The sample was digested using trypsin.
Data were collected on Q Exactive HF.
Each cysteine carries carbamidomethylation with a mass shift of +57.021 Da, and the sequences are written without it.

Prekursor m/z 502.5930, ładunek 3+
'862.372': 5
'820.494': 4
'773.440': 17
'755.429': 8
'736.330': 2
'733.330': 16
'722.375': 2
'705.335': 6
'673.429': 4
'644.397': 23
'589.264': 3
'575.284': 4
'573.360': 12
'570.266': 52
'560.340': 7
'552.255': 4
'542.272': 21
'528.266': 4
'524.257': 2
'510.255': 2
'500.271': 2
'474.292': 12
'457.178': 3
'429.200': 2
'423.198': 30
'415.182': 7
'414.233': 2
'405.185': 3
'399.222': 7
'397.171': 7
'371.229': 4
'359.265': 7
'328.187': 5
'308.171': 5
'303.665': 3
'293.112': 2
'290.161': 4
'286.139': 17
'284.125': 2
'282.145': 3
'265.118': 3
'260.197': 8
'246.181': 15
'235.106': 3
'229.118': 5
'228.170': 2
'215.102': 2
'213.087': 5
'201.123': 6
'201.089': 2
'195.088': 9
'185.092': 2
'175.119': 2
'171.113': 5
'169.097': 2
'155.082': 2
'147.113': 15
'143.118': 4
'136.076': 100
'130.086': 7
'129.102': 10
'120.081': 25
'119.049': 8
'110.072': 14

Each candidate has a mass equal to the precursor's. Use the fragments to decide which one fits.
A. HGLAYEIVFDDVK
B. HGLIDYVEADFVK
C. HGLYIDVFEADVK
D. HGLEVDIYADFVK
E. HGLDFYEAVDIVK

Answer: E (HGLDFYEAVDIVK). Compare the matched b and y ions: 6 for A, 5 for B, 4 for C, 5 for D and 13 for E.

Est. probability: 0.99
Interpreted peaks:
immonium H 110.072
immonium F 120.081
y1-H2O 129.102
y1-NH3 130.086
immonium Y 136.076
int(GL-CO) 143.118
y1 147.113
int(GL) 171.113
b2 195.088
int(EA) 201.089
int(LD-CO) 201.123
int(VD) 215.102
y2-H2O 228.170
int(LD) 229.118
y2 246.181
int(YE-CO) 265.118
int(GLD) 286.139
b3-H2O 290.161
int(YE) 293.112
b3 308.171
int(VDI) 328.187
y3 359.265
int(AVDI) 399.222
b4-H2O 405.185
int(EAVD) 415.182
b4 423.198
y4 474.292
a5 542.272
b5-H2O 552.255
b5 570.266
y5 573.360
y6 644.397
a6 705.335
b6 733.330
y7-H2O 755.429
y7 773.440
b7 862.372